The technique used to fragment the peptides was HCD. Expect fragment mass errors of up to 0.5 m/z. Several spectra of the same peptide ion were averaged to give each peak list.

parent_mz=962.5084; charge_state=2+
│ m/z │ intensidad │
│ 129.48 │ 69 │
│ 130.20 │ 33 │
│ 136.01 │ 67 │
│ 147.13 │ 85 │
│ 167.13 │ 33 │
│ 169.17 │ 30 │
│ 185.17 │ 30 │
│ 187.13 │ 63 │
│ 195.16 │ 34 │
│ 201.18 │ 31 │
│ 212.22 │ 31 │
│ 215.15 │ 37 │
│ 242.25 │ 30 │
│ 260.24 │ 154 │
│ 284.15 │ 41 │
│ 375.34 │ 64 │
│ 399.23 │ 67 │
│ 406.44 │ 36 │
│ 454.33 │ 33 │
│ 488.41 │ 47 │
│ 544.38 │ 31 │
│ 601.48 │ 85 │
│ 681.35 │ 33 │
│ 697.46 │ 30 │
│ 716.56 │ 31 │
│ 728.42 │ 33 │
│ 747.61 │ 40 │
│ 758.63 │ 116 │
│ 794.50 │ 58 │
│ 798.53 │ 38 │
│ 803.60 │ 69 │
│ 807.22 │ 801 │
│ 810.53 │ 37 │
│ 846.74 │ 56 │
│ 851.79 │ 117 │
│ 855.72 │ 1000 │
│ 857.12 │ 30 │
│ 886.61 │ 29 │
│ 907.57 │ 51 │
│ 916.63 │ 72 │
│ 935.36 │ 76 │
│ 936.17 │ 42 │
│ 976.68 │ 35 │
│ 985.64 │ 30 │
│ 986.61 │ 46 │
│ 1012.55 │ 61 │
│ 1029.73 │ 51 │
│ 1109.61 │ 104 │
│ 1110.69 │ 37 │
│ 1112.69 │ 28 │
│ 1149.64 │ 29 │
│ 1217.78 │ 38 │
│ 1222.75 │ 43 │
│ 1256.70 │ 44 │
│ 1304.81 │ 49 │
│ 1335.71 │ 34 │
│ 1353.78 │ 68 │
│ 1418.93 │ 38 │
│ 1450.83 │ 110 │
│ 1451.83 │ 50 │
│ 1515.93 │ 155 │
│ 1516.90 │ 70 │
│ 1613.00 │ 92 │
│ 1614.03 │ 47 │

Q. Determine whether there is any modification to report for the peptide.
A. No modifications to list.

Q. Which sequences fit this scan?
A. DVPPPNSGMIISDLLDLK, almost certain

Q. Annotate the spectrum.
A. 147.13 (y1); 260.24 (y2); 375.34 (y3); 601.48 (y5); 716.56 (y6); 803.60 (y7); 916.63 (y8); 1029.73 (y9); 1217.78 (y11); 1304.81 (y12); 1515.93 (y14); 758.63 (y14^2); 1613.00 (y15); 807.22 (y15^2); 855.72 (y16^2); 215.15 (b2); 130.20 (y1-17); 242.25 (y2-18); 187.13 (a2); 1516.90 (y14 isotope); 1614.03 (y15 isotope)

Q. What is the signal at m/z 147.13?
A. You are looking at y1 at m/z 147.13, which corresponds to the last residue (K), charge 1+.

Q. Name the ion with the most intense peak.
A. The peak at m/z 855.72 belongs to y16^2, i.e. the last 16 residues (PPPNSGMIISDLLDLK), charge 2+.

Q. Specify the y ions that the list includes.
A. y1, y2, y3, y5, y6, y7, y8, y9, y11, y12, y14, y15 and y16.

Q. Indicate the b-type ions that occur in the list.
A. b2.